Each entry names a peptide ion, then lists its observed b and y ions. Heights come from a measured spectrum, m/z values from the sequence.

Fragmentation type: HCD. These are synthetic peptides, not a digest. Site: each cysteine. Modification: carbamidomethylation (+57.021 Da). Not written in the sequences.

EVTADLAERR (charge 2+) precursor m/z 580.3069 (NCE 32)
{175.119, 334} [y1];{229.118, 173} [b2];{322.696, 1000} [y5++];
{330.166, 62} [b3];{331.220, 312} [y2];{380.209, 58} [y6++];
{401.203, 26} [b4];{415.728, 65} [y7++];{460.263, 25} [y3];
{466.251, 312} [y8++];{515.786, 354} [y9++];{516.230, 50} [b5];
{531.300, 59} [y4];{629.314, 31} [b6];{644.384, 194} [y5];
{700.351, 36} [b7];{759.411, 89} [y6];{829.394, 36} [b8];
{830.448, 81} [y7];{931.496, 166} [y8];{985.495, 173} [b9]

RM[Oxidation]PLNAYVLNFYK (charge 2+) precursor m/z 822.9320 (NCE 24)
{147.113, 295} [y1];{304.144, 54} [b2];{310.176, 727} [y2];
{431.716, 132} [b7++];{457.245, 407} [y3];{481.250, 493} [b8++];
{537.792, 388} [b9++];{571.287, 423} [y4];{594.813, 408} [b10++];
{628.324, 75} [b5];{668.348, 1000} [b11++];{684.372, 366} [y5];
{749.879, 73} [b12++];{783.440, 213} [y6];{862.424, 312} [b7];
{946.503, 51} [y7];{961.492, 531} [b8];{1074.576, 420} [b9];
{1188.619, 451} [b10];{1335.688, 433} [b11];{1341.720, 121} [y11];
{1488.755, 59} [y12];{1498.751, 178} [b12]

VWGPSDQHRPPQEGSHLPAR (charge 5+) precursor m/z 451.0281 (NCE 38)
{172.108, 63} [y3++];{175.119, 529} [y1];{246.156, 88} [y2];
{286.155, 65} [b2];{297.180, 32} [y5++];{343.209, 1000} [y3];
{456.293, 231} [y4];{537.282, 54} [y14+++];{546.283, 55} [y10++];
{593.352, 45} [y5];{594.810, 153} [y11++];{604.635, 37} [y16+++];
{672.860, 101} [y12++];{737.405, 86} [y7];{741.390, 149} [y13++];
{805.419, 58} [y14++];{866.448, 51} [y8];{906.448, 54} [y16++];
{1188.612, 64} [y11]

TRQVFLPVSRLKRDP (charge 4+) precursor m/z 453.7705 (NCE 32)
{116.071, 48} [y1];{193.611, 3} [b3++];{243.145, 6} [b4++];
{258.156, 19} [b2];{316.679, 11} [b5++];{324.198, 9} [y8+++];
{356.549, 125} [y9+++];{386.215, 59} [b3];{392.743, 4} [y6++];
{436.259, 47} [y7++];{485.283, 224} [b4];{485.793, 208} [y8++];
{515.294, 6} [y4];{534.320, 1000} [y9++];{566.337, 4} [b14+++];
{590.862, 111} [y10++];{628.378, 11} [y5];{632.352, 310} [b5];
{664.396, 37} [y11++];{745.436, 43} [b6]

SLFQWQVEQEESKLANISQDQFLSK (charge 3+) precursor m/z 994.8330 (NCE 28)
{147.113, 99} [y1];{201.123, 649} [b2];{234.145, 367} [y2];
{347.229, 223} [y3];{348.192, 364} [b3];{476.250, 330} [b4];
{494.297, 245} [y4];{622.356, 378} [y5];{662.330, 273} [b5];
{737.383, 225} [y6];{746.412, 56} [y13++];{789.928, 81} [y14++];
{854.449, 43} [y15++];{865.441, 189} [y7];{889.457, 108} [b7];
{902.449, 33} [b15++];{918.971, 87} [y16++];{952.473, 1000} [y8];
{959.471, 27} [b16++];{983.000, 100} [y17++];{1018.499, 72} [b8];
{1047.521, 346} [y18++];{1065.557, 255} [y9];{1097.055, 298} [y19++];
{1146.558, 47} [b9];{1161.085, 295} [y20++];{1179.600, 536} [y10];
{1181.072, 26} [b20++];{1245.101, 31} [b21++];{1250.638, 416} [y11];
{1254.124, 486} [y21++];{1275.600, 46} [b10];{1318.154, 43} [y22++];
{1318.635, 271} [b22++];{1363.722, 177} [y12];{1375.177, 28} [b23++];
{1404.643, 32} [b11];{1491.817, 32} [y13];{1578.849, 49} [y14];
{1707.891, 31} [y15];{1836.934, 27} [y16]

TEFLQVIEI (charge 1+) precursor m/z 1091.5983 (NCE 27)
{231.098, 249} [b2];{378.166, 710} [b3];{491.250, 448} [b4];
{619.309, 579} [b5];{718.377, 1000} [b6];{831.461, 269} [b7];
{960.504, 141} [b8]

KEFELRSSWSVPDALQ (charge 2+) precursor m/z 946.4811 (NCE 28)
{147.076, 243} [y1];{258.145, 17} [b2];{260.160, 165} [y2];
{331.198, 44} [y3];{405.213, 18} [b3];{534.256, 31} [b4];
{543.277, 1000} [y5];{625.812, 22} [b10++];{642.346, 59} [y6];
{675.346, 163} [b11++];{723.872, 26} [b12++];{729.378, 34} [y7];
{781.386, 205} [b13++];{816.904, 436} [b14++];{873.446, 476} [b15++];
{882.434, 20} [y15++];{977.505, 17} [b8];{1163.584, 63} [b9];
{1245.622, 16} [y11];{1250.616, 57} [b10];{1349.685, 505} [b11];
{1358.706, 21} [y12]

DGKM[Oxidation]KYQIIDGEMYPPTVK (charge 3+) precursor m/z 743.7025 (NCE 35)
{147.113, 222} [y1];{173.056, 27} [b2];{246.181, 38} [y2];
{271.171, 22} [y5++];{301.151, 51} [b3];{347.229, 22} [y3];
{370.176, 12} [b6++];{434.205, 52} [b7++];{444.282, 128} [y4];
{448.186, 21} [b4];{482.744, 14} [y8++];{490.747, 75} [b8++];
{541.334, 1000} [y5];{547.289, 33} [b9++];{576.281, 46} [b5];
{604.803, 36} [b10++];{633.313, 10} [b11++];{697.835, 29} [b12++];
{704.398, 123} [y6];{739.344, 26} [b6];{763.355, 23} [b13++];
{835.438, 75} [y7];{867.403, 48} [b7];{964.481, 14} [y8];
{980.487, 32} [b8];{1021.502, 69} [y9];{1136.529, 117} [y10];
{1249.613, 36} [y11]

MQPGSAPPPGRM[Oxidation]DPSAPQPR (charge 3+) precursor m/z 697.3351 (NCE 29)
{260.106, 305} [b2];{376.706, 8} [y7++];{497.283, 13} [y4];
{568.320, 7} [y5];{572.250, 26} [b6];{662.825, 28} [y12++];
{669.302, 16} [b7];{669.800, 12} [b13++];{711.351, 103} [y13++];
{752.405, 402} [y7];{759.878, 723} [y14++];{795.396, 95} [y15++];
{838.912, 88} [y16++];{867.423, 116} [y17++];{867.432, 116} [y8];
{915.949, 1000} [y18++]

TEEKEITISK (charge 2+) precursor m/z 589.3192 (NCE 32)
{147.113, 673} [y1];{231.098, 771} [b2];{234.145, 1000} [y2];
{347.229, 182} [y3];{360.140, 225} [b3];{409.753, 83} [y7++];
{448.277, 340} [y4];{474.274, 304} [y8++];{488.235, 114} [b4];
{538.795, 132} [y9++];{561.361, 240} [y5];{617.278, 242} [b5];
{690.403, 547} [y6];{730.362, 147} [b6];{818.498, 429} [y7];
{831.409, 254} [b7];{944.494, 196} [b8];{947.541, 703} [y8]